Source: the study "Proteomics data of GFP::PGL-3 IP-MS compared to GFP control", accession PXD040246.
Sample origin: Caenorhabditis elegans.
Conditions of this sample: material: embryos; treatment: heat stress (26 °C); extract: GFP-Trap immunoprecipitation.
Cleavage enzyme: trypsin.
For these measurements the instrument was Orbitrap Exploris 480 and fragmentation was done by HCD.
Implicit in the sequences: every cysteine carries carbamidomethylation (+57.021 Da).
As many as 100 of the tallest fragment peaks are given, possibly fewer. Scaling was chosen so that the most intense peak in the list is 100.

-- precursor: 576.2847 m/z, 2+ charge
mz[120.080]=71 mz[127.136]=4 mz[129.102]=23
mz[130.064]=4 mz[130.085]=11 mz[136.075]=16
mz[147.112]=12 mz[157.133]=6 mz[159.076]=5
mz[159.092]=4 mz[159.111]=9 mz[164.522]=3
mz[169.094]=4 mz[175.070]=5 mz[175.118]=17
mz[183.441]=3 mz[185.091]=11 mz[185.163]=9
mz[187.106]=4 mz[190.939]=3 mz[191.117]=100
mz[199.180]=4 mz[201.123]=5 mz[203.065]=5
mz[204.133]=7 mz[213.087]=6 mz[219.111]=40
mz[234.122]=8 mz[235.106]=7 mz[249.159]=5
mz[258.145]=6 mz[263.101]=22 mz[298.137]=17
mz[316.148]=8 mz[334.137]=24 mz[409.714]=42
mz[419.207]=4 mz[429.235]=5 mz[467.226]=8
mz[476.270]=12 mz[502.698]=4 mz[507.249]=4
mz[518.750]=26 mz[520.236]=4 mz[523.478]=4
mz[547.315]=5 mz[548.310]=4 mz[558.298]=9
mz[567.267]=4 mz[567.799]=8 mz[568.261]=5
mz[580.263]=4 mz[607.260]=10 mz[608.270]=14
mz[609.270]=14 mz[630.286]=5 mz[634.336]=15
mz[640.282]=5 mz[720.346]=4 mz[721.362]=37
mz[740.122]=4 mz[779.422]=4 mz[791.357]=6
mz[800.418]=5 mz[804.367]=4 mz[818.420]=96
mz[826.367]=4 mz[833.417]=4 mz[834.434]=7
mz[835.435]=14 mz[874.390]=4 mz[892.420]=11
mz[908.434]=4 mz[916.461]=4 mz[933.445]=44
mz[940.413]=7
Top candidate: AFDPSSASIEK
Match probability: 0.99
Formula: C50H78N12O19
Matched intensity: 63%
Backbone bonds with an ion: 6 of 10
Organism: Caenorhabditis elegans
Precursor neutral mass: 1150.555 Da
Order taken from the database: A1-F2, S6-A7, S8-E10
Ions assigned: 120.080 -> imm(F), 129.102 -> y1-18, 130.085 -> y1-17, 147.112 -> y1, 159.076 -> internal SA, 175.070 -> internal SS, 185.091 -> internal PS, 191.117 -> a2, 201.123 -> internal SI, 213.087 -> internal DP, 219.111 -> b2, 235.106 -> internal FD-28, 258.145 -> y2-18, 263.101 -> internal FD, 334.137 -> b3, 409.714 -> y8^2, 467.226 -> y9^2, 476.270 -> y4, 567.267 -> prec-18^2, 634.336 -> y6, 721.362 -> y7, 800.418 -> y8-18, 818.420 -> y8, 933.445 -> y9